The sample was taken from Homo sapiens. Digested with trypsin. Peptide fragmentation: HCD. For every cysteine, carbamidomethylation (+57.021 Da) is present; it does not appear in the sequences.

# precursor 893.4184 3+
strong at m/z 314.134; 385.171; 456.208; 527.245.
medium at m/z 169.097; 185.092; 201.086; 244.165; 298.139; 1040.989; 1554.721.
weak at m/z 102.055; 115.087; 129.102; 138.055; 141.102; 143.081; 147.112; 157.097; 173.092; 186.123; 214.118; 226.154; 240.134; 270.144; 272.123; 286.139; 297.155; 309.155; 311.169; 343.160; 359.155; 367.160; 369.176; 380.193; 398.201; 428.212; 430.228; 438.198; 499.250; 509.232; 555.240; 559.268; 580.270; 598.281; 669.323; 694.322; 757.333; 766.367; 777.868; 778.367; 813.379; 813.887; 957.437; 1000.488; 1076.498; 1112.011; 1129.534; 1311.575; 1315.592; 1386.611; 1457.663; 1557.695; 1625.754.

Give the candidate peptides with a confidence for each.
[Acetyl]-AAEAAAAPAESAAPAAGEEPSKEEGEPK
Certainty: 0.99

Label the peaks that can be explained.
{"y1 +K": 147.112, "y2 +P": 244.165, "y4 +GE": 430.228, "y5 +E": 559.268, "y9": 1000.488, "y10 +E": 1129.534, "y12 +GE": 1315.592, "y14 +AA": 1457.663, "y15 +P": 1554.721, "y15 2+": 777.868, "y16 +A": 1625.754, "y16 2+": 813.379, "y21 2+": 1040.989, "y22 2+ +A": 1076.498, "y23 2+ +A": 1112.011, "b2 +[Acetyl]-AA": 185.092, "b3 +E": 314.134, "b4 +A": 385.171, "b5 +A": 456.208, "b6 +A": 527.245, "b7 +A": 598.281, "b9 +PA": 766.367, "y1-H2O": 129.102, "y2-H2O": 226.154, "b4-H2O": 367.160, "b5-H2O": 438.198, "b6-H2O": 509.232, "b7-H2O": 580.270, "a2": 157.097, "a3": 286.139, "a5": 428.212, "a6": 499.250, "int. AA-CO": 115.087, "int. AP-CO": 141.102, "int. AA": 143.081, "int. AP": 169.097, "int. AE-CO": 173.092, "int. AE": 201.086, "int. AAA": 214.118, "int. AAP": 240.134, "int. AEA": 272.123, "int. PAAG": 297.155, "int. PAE": 298.139, "int. AAAP": 311.169, "int. AEAA": 343.160, "int. AESA": 359.155, "int. APAE": 369.176, "int. PAAGEE": 555.240, "immonium E": 102.055, "y15 2+ iso1": 778.367, "y16 2+ iso1": 813.887}

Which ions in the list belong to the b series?
b2, b3, b4, b5, b6, b7 and b9.

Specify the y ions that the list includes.
y1, y2, y4, y5, y9, y10, y12, y14, y15, y16, y21, y22 and y23.

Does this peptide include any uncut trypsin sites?
1, located after K22.

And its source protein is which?
Brain acid soluble protein 1 (BASP1, P80723), residues 122 to 149.